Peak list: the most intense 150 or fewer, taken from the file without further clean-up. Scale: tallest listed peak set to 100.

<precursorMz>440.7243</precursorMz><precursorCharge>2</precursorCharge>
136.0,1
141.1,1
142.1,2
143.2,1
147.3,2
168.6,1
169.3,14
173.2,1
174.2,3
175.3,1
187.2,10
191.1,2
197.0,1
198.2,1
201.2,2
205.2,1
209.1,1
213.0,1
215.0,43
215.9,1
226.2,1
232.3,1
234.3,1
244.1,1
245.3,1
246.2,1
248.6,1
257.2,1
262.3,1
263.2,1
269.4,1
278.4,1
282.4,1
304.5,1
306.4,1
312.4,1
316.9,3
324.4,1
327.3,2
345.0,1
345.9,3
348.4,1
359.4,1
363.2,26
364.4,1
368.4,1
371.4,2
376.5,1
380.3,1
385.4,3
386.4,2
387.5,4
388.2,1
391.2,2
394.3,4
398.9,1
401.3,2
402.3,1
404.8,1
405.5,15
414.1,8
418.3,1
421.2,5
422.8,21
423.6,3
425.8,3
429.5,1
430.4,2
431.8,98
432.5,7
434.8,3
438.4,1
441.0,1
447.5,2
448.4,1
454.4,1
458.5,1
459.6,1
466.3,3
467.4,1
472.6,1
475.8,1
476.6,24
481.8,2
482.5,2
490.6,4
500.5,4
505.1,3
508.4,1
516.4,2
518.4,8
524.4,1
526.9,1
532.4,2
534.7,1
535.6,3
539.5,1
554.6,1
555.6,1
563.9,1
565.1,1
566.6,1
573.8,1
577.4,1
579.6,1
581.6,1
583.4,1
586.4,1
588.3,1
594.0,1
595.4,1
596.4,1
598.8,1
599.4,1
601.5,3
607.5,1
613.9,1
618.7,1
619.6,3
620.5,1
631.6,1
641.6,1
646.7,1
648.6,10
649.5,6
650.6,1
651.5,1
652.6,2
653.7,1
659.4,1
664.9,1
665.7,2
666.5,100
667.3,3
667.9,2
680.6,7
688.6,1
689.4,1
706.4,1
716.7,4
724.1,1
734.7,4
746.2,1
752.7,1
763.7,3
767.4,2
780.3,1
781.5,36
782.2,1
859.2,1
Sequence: VDW[+3.9949]LTDK (0.90)
Mods: oxidation to kynurenine on W3
Elemental formula: C39H61N9O14
Mass error: +0.3 ppm
Bonds covered: 5 of 6
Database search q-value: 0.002
Precursor neutral mass: 879.434 Da
Residues the ladder does not order: D6-K7
Explained peaks: [(363.2, "y3"), (476.6, "y4"), (666.5, "y5"), (781.5, "y6"), (215.0, "b2"), (405.5, "b3"), (518.4, "b4"), (619.6, "b5"), (387.5, "b3-H2O"), (500.5, "b4-H2O"), (601.5, "b5-H2O"), (187.2, "a2"), (431.8, "p-H2O(2+)"), (364.4, "y3 iso1"), (620.5, "b5 iso1"), (667.3, "y5 iso1")]

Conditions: Sample: Arabidopsis thaliana. Recorded for this sample: material: plasma membrane fraction, GFP-trap co-immunoprecipitate. The peptides come from proteins digested with trypsin. Fragmentation by CID; spectra measured on LTQ Orbitrap Elite. Fragments were measured at unit resolution, so match them within 0.5 m/z.